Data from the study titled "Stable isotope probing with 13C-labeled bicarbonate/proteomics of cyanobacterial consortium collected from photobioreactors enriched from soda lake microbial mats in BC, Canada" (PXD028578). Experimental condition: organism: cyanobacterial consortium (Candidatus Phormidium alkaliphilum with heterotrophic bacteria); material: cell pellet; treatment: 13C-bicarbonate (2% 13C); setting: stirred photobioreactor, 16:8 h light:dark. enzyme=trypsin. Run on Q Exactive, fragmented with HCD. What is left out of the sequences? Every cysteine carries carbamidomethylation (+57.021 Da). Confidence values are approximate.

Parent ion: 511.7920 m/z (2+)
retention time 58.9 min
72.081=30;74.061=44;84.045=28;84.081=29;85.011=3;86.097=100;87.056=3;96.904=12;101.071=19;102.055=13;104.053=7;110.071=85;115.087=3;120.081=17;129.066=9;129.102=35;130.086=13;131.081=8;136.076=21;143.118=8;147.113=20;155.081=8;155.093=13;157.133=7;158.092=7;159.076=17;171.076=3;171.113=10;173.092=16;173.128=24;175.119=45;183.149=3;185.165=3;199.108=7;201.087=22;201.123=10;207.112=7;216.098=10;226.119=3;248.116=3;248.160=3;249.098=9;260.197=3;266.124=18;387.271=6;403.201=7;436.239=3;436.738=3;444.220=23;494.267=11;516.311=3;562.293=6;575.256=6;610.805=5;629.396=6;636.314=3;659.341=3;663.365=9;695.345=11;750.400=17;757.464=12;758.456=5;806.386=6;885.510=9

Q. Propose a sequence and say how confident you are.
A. HQQLEVLR (confidence 0.99)

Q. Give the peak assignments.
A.
immonium L/I: 86.097
immonium H: 110.071
y1: 175.119
immonium V: 72.081
immonium E-H2O: 84.045
immonium Q: 101.071
b2: 266.124
immonium E: 102.055
y6: 757.464
y7: 885.510
b2-NH3: 249.098
y1-NH3: 158.092
y5: 629.396
y3: 387.271
b2-H2O: 248.116
b5: 636.314
y4: 516.311

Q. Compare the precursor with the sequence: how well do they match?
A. With a calculated m/z of 511.7907, the error comes to +2.5 ppm.

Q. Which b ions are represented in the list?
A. b2 and b5.